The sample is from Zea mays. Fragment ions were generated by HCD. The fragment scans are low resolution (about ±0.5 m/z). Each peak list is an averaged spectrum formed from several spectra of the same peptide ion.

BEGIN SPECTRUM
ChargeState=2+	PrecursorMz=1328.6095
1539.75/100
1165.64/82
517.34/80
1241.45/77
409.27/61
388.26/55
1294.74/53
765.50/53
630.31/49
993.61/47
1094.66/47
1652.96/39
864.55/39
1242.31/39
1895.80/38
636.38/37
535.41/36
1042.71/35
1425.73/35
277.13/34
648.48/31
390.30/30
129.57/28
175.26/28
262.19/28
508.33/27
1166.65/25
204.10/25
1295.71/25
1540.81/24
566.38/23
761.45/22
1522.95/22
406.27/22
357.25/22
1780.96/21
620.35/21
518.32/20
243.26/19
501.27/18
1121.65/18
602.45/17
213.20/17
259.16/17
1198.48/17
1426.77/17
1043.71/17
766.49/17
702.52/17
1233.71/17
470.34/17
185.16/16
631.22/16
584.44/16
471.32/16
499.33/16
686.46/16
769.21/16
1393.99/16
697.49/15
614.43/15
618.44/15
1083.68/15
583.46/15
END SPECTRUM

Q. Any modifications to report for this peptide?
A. Yes (oxidation on M3).

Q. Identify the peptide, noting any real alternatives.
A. EEM[Oxidation]ELLDQLNMEATEVEQVFSR (99%)

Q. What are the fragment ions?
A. 175.26 is y1, 259.16 is b2, 262.19 is y2, 388.26 is b3-H2O, 406.27 is b3, 409.27 is y3, 508.33 is y4, 517.34 is b4-H2O, 518.32 is b4-H2O isotope, 535.41 is b4, 618.44 is y5-H2O, 620.35 is a5, 630.31 is b5-H2O, 631.22 is b5-H2O isotope, 636.38 is y5, 761.45 is b6, 765.50 is y6, 766.49 is y6 isotope, 864.55 is y7, 993.61 is y8, 1094.66 is y9, 1165.64 is y10, 1166.65 is y10 isotope, 1294.74 is y11, 1295.71 is y11 isotope, 1425.73 is y12, 1426.77 is y12 isotope, 1539.75 is y13, 1540.81 is y13 isotope, 1652.96 is y14, 1780.96 is y15, 1895.80 is y16